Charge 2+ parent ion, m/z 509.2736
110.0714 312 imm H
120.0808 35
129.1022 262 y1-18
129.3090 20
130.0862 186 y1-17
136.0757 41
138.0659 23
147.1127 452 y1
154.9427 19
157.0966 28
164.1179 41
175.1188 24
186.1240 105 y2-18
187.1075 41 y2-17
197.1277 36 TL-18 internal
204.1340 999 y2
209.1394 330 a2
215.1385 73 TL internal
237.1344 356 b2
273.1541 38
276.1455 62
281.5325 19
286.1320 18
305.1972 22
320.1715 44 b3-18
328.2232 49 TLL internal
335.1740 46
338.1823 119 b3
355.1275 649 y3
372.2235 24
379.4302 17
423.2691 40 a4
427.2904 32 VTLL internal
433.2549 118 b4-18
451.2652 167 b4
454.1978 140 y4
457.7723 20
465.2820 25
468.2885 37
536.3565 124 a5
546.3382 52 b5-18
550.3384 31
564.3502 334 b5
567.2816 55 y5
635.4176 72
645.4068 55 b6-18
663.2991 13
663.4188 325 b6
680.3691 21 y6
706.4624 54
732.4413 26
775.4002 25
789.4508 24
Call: HVTLLVC[+47.9847]GK [0.90]
Mods: trioxidation on C7 | Chemical formula: C43H76N12O14S | Calculated monoisotopic mass: 1016.5325 Da | Bonds covered: 7 of 8 | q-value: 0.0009 | From protein: Na(+)/H(+) exchange regulatory cofactor NHE-RF3 (Pdzk1, Q9JIL4) | Species: Mus musculus | Stretches of unproven order: H1-V2

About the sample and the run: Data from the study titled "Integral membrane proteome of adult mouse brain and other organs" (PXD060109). The sample analysed here came from Mus musculus. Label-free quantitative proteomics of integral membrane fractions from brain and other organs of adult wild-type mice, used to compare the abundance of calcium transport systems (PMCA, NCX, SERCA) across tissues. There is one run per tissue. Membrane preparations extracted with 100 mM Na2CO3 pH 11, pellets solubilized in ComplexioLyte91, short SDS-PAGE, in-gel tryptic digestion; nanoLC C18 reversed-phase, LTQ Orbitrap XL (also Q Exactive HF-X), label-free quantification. Recorded for this sample: genotype: wild type; material: kidney; extract: integral membrane fraction (carbonate-extracted); time: adult. The digestion used trypsin.